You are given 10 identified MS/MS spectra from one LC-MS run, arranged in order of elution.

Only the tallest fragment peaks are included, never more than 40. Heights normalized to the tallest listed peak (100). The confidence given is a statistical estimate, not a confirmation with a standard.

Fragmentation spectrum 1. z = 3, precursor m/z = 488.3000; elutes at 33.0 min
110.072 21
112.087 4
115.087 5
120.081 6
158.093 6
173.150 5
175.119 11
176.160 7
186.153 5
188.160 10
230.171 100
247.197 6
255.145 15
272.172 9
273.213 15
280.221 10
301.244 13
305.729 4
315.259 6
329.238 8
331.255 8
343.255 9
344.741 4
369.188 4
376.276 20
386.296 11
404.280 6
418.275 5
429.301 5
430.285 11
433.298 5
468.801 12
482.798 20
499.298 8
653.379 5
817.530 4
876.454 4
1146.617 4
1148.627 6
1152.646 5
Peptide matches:
1. [+229.1629]-K[+229.1629]TFEINPR (0.99)
Mods: a TMT 6/10/11-plex tag on the N-terminus and a TMT 6/10/11-plex tag on K1; Elemental formula: C61[13C]8H113N15[15N]2O17; Protein: Endoplasmin (Hsp90b1, P08113); Residues: 683-690; Neutral mass: 1461.878 Da
Ions assigned:
  112.087 Imm-R-NH3
  120.081 Imm-F
  158.093 y1-NH3+
  175.119 y1+
  230.171 tag ion
  255.145 y2-NH3+
  272.172 y2+
  344.741 b2++
  369.188 y3-NH3+
  418.275 b3++
  482.798 b4++
  499.298 y4+
  817.530 b3-H2O+
  876.454 y7+

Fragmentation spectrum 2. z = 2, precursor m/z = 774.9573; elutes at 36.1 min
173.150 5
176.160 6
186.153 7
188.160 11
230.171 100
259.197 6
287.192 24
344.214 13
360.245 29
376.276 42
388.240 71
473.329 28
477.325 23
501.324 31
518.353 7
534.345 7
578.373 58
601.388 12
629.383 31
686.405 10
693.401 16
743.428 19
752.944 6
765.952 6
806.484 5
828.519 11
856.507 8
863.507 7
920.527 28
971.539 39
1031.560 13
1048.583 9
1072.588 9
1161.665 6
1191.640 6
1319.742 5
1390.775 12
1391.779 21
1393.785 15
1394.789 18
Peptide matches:
1. [+229.1629]-GTIQGGLDTTK[+229.1629] (0.99)
Mods: a TMT 6/10/11-plex tag on the N-terminus and a TMT 6/10/11-plex tag on K11; Elemental formula: C61[13C]8H119N15[15N]2O22; Protein: Perilipin-4 (Plin4, O88492); Neutral mass: 1547.900 Da
Ions assigned:
  230.171 tag ion
  259.197 a1+
  287.192 b1+
  360.245 a2+
  376.276 y1+
  388.240 b2+
  473.329 a3+
  477.325 y2+
  501.324 b3+
  578.373 y3+
  601.388 a4+
  629.383 b4+
  686.405 b5+
  693.401 y4+
  743.428 b6+
  765.952 parent-H2O++
  806.484 y5+
  828.519 a7+
  856.507 b7+
  863.507 y6+
  920.527 y7+
  971.539 b8+
  1031.560 y8-NH3+
  1048.583 y8+
  1072.588 b9+
  1161.665 y9+

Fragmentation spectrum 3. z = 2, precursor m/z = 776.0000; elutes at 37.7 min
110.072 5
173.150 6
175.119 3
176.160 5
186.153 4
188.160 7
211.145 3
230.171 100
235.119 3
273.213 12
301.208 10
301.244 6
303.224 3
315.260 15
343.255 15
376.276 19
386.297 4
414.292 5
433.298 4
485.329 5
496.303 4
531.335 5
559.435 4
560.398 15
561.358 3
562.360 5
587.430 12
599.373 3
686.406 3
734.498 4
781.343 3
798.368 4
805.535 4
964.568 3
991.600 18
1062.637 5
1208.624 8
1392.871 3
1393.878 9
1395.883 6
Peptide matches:
1. [+229.1629]-K[+229.1629]FAADAIK[+229.1629] (0.99)
Mods: a TMT 6/10/11-plex tag on the N-terminus, a TMT 6/10/11-plex tag on K1 and a TMT 6/10/11-plex tag on K8; Elemental formula: C64[13C]12H126N13[15N]3O17; Protein: Transaldolase (Taldo1, Q93092); Residues: 314-321; Neutral mass: 1549.985 Da
Ions assigned:
  230.171 tag ion
  376.276 y1+
  496.303 b5++
  559.435 a1+
  560.398 y3+
  587.430 b1+
  734.498 b2+
  805.535 b3+
  964.568 y7+
  991.600 b5+
  1062.637 b6+

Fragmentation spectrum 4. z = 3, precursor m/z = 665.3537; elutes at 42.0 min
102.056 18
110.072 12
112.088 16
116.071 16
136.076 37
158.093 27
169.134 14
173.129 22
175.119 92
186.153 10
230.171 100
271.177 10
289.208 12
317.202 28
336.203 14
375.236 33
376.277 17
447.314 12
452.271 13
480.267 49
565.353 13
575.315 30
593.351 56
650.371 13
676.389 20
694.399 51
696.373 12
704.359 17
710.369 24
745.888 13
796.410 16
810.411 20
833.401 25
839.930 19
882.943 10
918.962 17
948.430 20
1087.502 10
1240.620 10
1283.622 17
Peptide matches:
1. [+229.1629]-SYLTPVRDEEAESLR (0.99)
Mods: a TMT 6/10/11-plex tag on the N-terminus; Elemental formula: C83[13C]4H141N22[15N]O30; Protein: Protein phosphatase 1 regulatory subunit 12B (Ppp1r12b, Q8BG95); Residues: 617-631; Neutral mass: 1993.039 Da
Ions assigned:
  102.056 Imm-E
  112.088 Imm-R-NH3
  136.076 Imm-Y
  158.093 y1-NH3+
  175.119 y1+
  230.171 tag ion
  271.177 y2-NH3+
  289.208 a1+
  317.202 b1+
  375.236 y3+
  452.271 a2+
  480.267 b2+
  565.353 a3+
  575.315 y5+
  593.351 b3+
  676.389 b4-H2O+
  694.399 b4+
  704.359 y6+
  710.369 b10++
  745.888 b11++
  810.411 b12++
  833.401 y7+
  948.430 y8+
  1087.502 y9-NH3+
  1283.622 y11-NH3+

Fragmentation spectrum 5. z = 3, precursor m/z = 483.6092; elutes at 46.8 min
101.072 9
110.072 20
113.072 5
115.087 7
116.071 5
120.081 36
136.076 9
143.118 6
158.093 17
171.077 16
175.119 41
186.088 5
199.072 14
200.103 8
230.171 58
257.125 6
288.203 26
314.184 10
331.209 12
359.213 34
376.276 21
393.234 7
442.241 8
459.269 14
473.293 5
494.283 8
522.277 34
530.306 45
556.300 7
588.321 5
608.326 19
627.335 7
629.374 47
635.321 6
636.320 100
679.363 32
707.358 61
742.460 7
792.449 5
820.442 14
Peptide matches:
1. [+229.1629]-EYNALVAQGVR (0.99)
Mods: a TMT 6/10/11-plex tag on the N-terminus; Elemental formula: C61[13C]4H106N17[15N]O19; Protein: Mth938 domain-containing protein (Aamdc, Q8R0P4); Residues: 103-113; Neutral mass: 1447.806 Da
Ions assigned:
  101.072 Imm-Q
  136.076 Imm-Y
  158.093 y1-NH3+
  175.119 y1+
  186.088 internal NA
  200.103 internal AQ
  230.171 tag ion
  257.125 internal AQG
  314.184 y3-NH3+
  331.209 y3+
  359.213 b1+
  442.241 y4-NH3+
  459.269 y4+
  494.283 a2+
  522.277 b2+
  530.306 y5+
  608.326 a3+
  629.374 y6+
  636.320 b3+
  679.363 a4+
  707.358 b4+
  742.460 y7+
  792.449 a5+
  820.442 b5+

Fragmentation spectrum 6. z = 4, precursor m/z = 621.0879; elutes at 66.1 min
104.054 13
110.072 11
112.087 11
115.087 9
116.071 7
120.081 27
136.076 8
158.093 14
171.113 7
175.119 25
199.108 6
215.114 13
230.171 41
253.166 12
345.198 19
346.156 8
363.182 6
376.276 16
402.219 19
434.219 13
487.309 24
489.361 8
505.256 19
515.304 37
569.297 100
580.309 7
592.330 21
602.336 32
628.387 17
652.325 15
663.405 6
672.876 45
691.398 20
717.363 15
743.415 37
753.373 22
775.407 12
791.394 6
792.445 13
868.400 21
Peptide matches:
1. [+229.1629]-DGIIDK[+229.1629]EDLRDTFAAMGR (0.99)
Mods: a TMT 6/10/11-plex tag on the N-terminus and a TMT 6/10/11-plex tag on K6; Elemental formula: C101[13C]8H179N27[15N]2O34S; Neutral mass: 2480.322 Da
Ions assigned:
  104.054 Imm-M
  112.087 Imm-R-NH3
  120.081 Imm-F
  158.093 y1-NH3+
  171.113 internal GI
  175.119 y1+
  215.114 y2-NH3+
  230.171 tag ion
  345.198 b1+
  346.156 y3-NH3+
  363.182 y3+
  402.219 b2+
  434.219 y4+
  487.309 a3+
  505.256 y5+
  515.304 b3+
  569.297 y10++
  580.309 y13+++
  602.336 internal DK[+229.1629]E
  628.387 b4+
  652.325 y6+
  672.876 b8++
  717.363 internal DK[+229.1629]ED
  743.415 b5+
  753.373 y7+
  868.400 y8+

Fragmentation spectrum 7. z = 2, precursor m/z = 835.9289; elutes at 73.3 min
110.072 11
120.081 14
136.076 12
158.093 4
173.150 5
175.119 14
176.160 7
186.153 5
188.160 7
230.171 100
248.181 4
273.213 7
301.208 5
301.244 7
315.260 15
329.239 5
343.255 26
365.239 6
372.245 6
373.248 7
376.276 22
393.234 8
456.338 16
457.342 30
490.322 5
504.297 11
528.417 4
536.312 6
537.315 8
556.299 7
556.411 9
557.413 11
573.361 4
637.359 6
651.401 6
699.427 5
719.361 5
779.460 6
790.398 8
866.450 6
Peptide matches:
1. [+229.1629]-YYYAVYDMVVR (0.99)
Mods: a TMT 6/10/11-plex tag on the N-terminus; Elemental formula: C77[13C]4H116N15[15N]O20S; Protein: Laminin subunit beta-1 (Lamb1, P02469); Residues: 258-268; Neutral mass: 1669.843 Da
Ions assigned:
  136.076 Imm-Y
  158.093 y1-NH3+
  175.119 y1+
  230.171 tag ion
  365.239 a1+
  393.234 b1+
  504.297 y4+
  556.299 b2+
  719.361 b3+
  790.398 b4+

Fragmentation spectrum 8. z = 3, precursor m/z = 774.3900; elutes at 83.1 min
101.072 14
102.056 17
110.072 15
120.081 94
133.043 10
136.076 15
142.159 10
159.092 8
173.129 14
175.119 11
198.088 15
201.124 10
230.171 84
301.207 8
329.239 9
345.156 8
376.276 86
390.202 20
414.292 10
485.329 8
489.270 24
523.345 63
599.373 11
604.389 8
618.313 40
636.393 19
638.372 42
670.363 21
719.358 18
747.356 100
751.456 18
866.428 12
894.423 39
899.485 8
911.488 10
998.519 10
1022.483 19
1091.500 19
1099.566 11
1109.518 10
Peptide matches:
1. [+229.1629]-C[+57.0215]VEEFQSLTSC[+57.0215]LDFK[+229.1629] (0.99)
Mods: a TMT 6/10/11-plex tag on the N-terminus, carbamidomethylation on C1, carbamidomethylation on C11 and a TMT 6/10/11-plex tag on K15; Elemental formula: C96[13C]8H163N21[15N]2O32S2; Protein: Apolipoprotein M (Apom, Q9Z1R3); Residues: 159-173; Neutral mass: 2320.148 Da
Ions assigned:
  101.072 Imm-Q
  102.056 Imm-E
  120.081 Imm-F
  133.043 Imm-C(cam)
  173.129 internal SL-CO
  201.124 internal SL
  230.171 tag ion
  376.276 y1+
  390.202 b1+
  489.270 b2+
  523.345 y2+
  618.313 b3+
  638.372 y3+
  719.358 a4+
  747.356 b4+
  751.456 y4+
  866.428 a5+
  894.423 b5+
  911.488 y5+
  998.519 y6+
  1022.483 b6+
  1091.500 b7-H2O+
  1099.566 y7+
  1109.518 b7+

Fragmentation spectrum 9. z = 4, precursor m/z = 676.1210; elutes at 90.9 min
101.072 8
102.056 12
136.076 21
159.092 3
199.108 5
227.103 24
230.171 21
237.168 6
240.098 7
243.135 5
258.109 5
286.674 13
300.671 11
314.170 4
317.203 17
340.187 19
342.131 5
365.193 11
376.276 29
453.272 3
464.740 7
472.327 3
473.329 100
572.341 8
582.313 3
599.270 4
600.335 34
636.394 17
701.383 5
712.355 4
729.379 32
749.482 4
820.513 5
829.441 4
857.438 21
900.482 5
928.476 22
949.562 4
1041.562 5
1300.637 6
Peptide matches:
1. [+229.1629]-SPWEQAIGSDPELLEALYPK[+229.1629] (0.99)
Mods: a TMT 6/10/11-plex tag on the N-terminus and a TMT 6/10/11-plex tag on K20; Elemental formula: C119[13C]8H195N25[15N]2O37; Protein: Myozenin-2 (Myoz2, Q9JJW5); Residues: 150-169; Neutral mass: 2700.455 Da
Ions assigned:
  101.072 Imm-Q
  102.056 Imm-E
  136.076 Imm-Y
  159.092 Imm-W
  199.108 internal PE-CO
  227.103 internal PE
  230.171 tag ion
  237.168 y2++
  240.098 internal EQ-H2O
  243.135 internal EL
  258.109 internal EQ
  314.170 internal LEA
  317.203 b1+
  340.187 internal PEL
  342.131 internal DPE
  376.276 y1+
  453.272 internal PELL
  473.329 y2+
  572.341 a3+
  582.313 internal PELLE
  600.335 b3+
  636.394 y3+
  701.383 a4+
  729.379 b4+
  749.482 y4+
  820.513 y5+
  829.441 a5+
  857.438 b5+
  900.482 a6+
  928.476 b6+
  949.562 y6+
  1041.562 b7+
  1300.637 b10+

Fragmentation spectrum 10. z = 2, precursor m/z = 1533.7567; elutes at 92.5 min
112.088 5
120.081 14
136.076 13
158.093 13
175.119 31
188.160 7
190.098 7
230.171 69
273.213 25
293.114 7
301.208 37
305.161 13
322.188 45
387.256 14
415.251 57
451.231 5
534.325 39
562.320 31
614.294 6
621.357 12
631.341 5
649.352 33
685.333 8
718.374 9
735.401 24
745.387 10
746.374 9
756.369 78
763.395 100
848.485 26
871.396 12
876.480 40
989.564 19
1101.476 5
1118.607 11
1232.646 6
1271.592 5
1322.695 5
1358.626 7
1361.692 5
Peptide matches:
1. [+229.1629]-ANFSNILENEFTVSGLTEDAAYEFR (0.99)
Mods: a TMT 6/10/11-plex tag on the N-terminus; Elemental formula: C134[13C]4H205N32[15N]O46; Protein: Titin (Ttn, A2ASS6); Residues: 23195-23219; Neutral mass: 3065.499 Da
Ions assigned:
  112.088 Imm-R-NH3
  120.081 Imm-F
  136.076 Imm-Y
  158.093 y1-NH3+
  175.119 y1+
  230.171 tag ion
  273.213 a1+
  293.114 internal YE
  301.208 b1+
  305.161 y2-NH3+
  322.188 y2+
  387.256 a2+
  415.251 b2+
  451.231 y3+
  534.325 a3+
  562.320 b3+
  614.294 y4+
  621.357 a4+
  631.341 b4-H2O+
  649.352 b4+
  685.333 y5+
  735.401 a5+
  745.387 b5-H2O+
  746.374 b5-NH3+
  756.369 y6+
  763.395 b5+
  848.485 a6+
  871.396 y7+
  876.480 b6+
  989.564 b7+
  1118.607 b8+
  1232.646 b9+
  1271.592 y11+
  1358.626 y12+
  1361.692 b10+

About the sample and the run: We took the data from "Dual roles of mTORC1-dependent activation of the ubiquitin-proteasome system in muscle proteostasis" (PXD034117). The sample under study is from Mus musculus. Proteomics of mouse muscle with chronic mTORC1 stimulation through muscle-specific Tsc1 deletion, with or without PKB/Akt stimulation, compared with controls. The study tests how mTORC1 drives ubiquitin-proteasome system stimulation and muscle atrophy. Peptides were produced with trypsin as the protease. Mass spectrometer: Q Exactive HF.